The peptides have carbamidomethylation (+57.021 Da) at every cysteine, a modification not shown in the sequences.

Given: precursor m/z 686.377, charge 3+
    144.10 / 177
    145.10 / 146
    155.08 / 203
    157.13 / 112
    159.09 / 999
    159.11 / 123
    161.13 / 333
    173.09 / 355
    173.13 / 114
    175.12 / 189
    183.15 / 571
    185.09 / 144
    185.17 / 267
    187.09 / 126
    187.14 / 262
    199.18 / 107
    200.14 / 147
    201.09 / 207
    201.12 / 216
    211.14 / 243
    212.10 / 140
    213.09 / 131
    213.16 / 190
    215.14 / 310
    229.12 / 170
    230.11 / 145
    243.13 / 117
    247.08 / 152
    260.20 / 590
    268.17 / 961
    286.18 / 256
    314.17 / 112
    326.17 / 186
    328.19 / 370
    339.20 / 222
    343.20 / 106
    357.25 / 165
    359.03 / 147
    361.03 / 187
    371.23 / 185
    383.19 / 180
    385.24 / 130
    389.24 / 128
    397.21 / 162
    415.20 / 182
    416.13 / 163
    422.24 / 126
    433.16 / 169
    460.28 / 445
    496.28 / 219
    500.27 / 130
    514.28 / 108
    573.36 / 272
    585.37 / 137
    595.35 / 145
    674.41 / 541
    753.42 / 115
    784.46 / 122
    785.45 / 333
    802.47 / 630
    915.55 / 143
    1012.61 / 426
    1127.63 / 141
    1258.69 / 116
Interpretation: unidentified
Observed mass: 2056.109 Da

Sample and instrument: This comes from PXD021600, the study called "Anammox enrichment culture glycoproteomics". Species in the dataset: Candidatus Kuenenia stuttgartensis and Candidatus Brocadia sapporoensis. Conditions of this sample: material: enrichment culture biomass. The protein sample was treated with trypsin for digestion. Peptides were fragmented with HCD and the spectra were recorded on Q Exactive.